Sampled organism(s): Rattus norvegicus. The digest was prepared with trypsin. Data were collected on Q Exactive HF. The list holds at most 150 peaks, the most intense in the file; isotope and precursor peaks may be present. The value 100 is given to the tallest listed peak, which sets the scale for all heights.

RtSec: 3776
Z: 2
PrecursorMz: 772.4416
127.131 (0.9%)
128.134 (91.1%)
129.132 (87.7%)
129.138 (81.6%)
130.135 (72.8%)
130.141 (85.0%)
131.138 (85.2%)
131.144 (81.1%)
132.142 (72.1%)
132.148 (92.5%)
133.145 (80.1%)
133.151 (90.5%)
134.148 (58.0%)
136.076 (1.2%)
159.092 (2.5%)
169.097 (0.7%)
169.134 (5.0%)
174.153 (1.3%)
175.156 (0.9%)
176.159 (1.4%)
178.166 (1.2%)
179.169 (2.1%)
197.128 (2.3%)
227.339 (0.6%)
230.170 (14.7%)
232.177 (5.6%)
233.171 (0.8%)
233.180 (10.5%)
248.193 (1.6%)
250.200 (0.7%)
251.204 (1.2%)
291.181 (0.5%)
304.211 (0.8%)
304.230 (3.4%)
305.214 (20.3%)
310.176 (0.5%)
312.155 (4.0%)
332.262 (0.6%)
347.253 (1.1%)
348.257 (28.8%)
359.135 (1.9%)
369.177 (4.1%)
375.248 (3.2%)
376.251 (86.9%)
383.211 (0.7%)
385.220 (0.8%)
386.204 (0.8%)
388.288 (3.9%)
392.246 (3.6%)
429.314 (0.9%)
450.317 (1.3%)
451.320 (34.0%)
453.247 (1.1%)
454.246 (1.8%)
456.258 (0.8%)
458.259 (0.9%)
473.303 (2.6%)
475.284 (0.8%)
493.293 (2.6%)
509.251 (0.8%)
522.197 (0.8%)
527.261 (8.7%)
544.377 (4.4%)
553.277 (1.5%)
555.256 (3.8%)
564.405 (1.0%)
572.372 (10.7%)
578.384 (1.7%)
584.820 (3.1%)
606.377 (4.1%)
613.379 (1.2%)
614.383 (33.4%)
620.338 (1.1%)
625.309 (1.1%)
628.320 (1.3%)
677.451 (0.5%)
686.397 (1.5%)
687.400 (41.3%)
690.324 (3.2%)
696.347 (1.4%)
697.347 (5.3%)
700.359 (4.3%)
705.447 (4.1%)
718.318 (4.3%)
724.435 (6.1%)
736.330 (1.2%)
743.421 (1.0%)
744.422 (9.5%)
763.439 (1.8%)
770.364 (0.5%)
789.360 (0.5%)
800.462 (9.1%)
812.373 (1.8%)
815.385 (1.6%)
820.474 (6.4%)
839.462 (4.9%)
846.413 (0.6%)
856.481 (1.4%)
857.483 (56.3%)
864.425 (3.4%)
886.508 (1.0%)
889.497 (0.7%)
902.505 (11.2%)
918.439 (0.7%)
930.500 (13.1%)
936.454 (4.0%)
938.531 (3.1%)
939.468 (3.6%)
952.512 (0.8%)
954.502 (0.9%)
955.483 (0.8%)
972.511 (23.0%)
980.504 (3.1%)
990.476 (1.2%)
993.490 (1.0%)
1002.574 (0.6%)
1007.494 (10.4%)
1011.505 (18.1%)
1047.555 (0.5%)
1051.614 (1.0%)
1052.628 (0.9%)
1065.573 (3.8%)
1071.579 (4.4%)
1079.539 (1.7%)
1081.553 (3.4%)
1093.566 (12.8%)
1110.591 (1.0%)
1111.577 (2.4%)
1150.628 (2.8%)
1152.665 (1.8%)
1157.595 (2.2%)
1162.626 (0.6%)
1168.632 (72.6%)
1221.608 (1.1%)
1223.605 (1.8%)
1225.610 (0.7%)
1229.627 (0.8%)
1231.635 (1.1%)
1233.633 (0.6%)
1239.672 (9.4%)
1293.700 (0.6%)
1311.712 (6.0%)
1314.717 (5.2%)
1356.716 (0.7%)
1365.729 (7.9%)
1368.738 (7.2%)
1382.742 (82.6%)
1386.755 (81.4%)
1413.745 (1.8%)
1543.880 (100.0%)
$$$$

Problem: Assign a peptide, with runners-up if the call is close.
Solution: [+304.2071]-APVDGWYK[+304.2071]
Estimated probability: 99%

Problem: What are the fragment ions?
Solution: 451.320 [y(1)], 614.383 [y(2)], 800.462 [y(3)], 857.483 [y(4)], 972.511 [y(5)], 1071.579 [y(6)], 1168.632 [y(7)], 584.820 [y(7)++], 376.251 [b(1)], 473.303 [b(2)], 572.372 [b(3)], 687.400 [b(4)], 744.422 [b(5)], 930.500 [b(6)], 1093.566 [b(7)], 954.502 [y(5)-H2O], 955.483 [y(5)-NH3], 1150.628 [y(7)-H2O], 348.257 [a(1)], 544.377 [a(3)], 902.505 [a(6)], 1065.573 [a(7)], 763.439 [parent-H2O++], 1543.880 [parent], 169.134 [PV-CO internal], 197.128 [PV internal], 312.155 [PVD internal], 359.135 [DGW internal], 369.177 [PVDG internal], 522.197 [DGWY internal], 555.256 [PVDGW internal], 718.318 [PVDGWY internal], 136.076 [Y immonium], 159.092 [W immonium], 305.214 [tag ion], 127.131 [reporter ion], 128.134 [reporter ion], 129.132 [reporter ion], 129.138 [reporter ion], 130.135 [reporter ion], 130.141 [reporter ion], 131.138 [reporter ion], 131.144 [reporter ion], 132.142 [reporter ion], 132.148 [reporter ion], 133.145 [reporter ion], 133.151 [reporter ion], 134.148 [reporter ion]
Likely co-fragmented peptide: [+304.2071]-STIVDC[+57.0215]LK[+304.2071] [z=2] - 493.293 [b(2)], 564.405 [y(2)], 606.377 [b(3)], 705.447 [b(4)], 724.435 [y(3)], 820.474 [b(5)], 839.462 [y(4)], 938.531 [y(5)], 980.504 [b(6)], 1051.614 [y(6)], 1152.665 [y(7)]